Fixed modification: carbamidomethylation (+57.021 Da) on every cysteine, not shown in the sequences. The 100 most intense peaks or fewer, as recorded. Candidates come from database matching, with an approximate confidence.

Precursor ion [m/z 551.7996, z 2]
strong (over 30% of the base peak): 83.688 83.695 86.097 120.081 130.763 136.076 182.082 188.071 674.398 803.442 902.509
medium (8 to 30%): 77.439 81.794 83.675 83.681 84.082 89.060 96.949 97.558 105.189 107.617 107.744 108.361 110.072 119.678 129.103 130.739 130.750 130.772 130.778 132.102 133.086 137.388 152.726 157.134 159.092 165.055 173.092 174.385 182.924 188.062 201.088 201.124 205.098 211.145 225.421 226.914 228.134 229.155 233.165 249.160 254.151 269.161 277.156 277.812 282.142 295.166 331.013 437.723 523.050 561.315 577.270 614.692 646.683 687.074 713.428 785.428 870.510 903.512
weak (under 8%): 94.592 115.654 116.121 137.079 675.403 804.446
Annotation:
ion	m/z
y1 +W	205.10
y4 +RSL	561.32
y5 +L	674.40
y6 +E	803.44
y7 +V	902.51
b2 +EA	201.09
b3-H2O	282.14
a2	173.09
imm(L/I)	86.10
imm(W)	159.09
y5 isotope	675.40
y6 isotope	804.45
y7 isotope	903.51
Likeliest peptide: EAVELRSLW
Confidence: very strong
Modified residues: none
Error: +2.5 ppm
Explained intensity: 27%
Cleavages seen: 5 of 8
Taxon: Homo sapiens
Residues the ladder does not order: E1-A2, R6-L8

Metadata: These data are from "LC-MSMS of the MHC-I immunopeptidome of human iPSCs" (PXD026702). Taxonomy: Homo sapiens. No protease was added before measurement. Run on Q Exactive HF.